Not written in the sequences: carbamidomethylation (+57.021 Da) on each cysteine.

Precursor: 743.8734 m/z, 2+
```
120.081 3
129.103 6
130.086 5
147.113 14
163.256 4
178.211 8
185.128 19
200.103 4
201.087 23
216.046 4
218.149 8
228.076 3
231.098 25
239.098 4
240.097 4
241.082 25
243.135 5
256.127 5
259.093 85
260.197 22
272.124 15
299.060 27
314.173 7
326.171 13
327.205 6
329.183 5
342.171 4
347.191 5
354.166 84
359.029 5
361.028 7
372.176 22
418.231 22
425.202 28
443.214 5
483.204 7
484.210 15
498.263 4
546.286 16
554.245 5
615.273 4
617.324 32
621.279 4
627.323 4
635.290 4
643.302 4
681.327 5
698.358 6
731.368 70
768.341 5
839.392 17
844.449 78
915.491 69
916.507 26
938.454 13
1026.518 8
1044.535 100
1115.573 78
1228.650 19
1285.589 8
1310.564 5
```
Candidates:
  EELAEALNAQAEAK - high, 99%
PTMs: none | Precursor mass error: +0.8 ppm | Measured neutral mass: 1485.732 Da
Assignments: 129.103 [y1-H2O], 130.086 [y1-NH3], 147.113 [y1], 185.128 [int(LA)], 200.103 [int(AQ)], 201.087 [int(AE)], 218.149 [y2], 231.098 [a2], 241.082 [b2-H2O], 243.135 [int(EL)], 259.093 [b2], 272.124 [int(AEA)], 314.173 [int(ELA)], 329.183 [y3-H2O], 347.191 [y3], 354.166 [b3-H2O], 372.176 [b3], 418.231 [y4], 425.202 [b4-H2O], 443.214 [b4], 546.286 [y5], 554.245 [b5-H2O], 617.324 [y6], 643.302 [b6], 731.368 [y7], 844.449 [y8], 915.491 [y9], 1026.518 [y10-H2O], 1044.535 [y10], 1115.573 [y11], 1228.650 [y12]

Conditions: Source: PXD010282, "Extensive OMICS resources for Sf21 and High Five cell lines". The study's record names Spodoptera frugiperda and Trichoplusia ni. Experimental condition: strain: High Five; material: cells; extract: tryptic peptides, high pH reversed-phase prefractionated; method: MaxQuant Andromeda peak list, HCD FTMS. Enzyme used for proteolysis: trypsin. Fragment m/z values are singly charged equivalents where a charge could be assigned, and as recorded otherwise.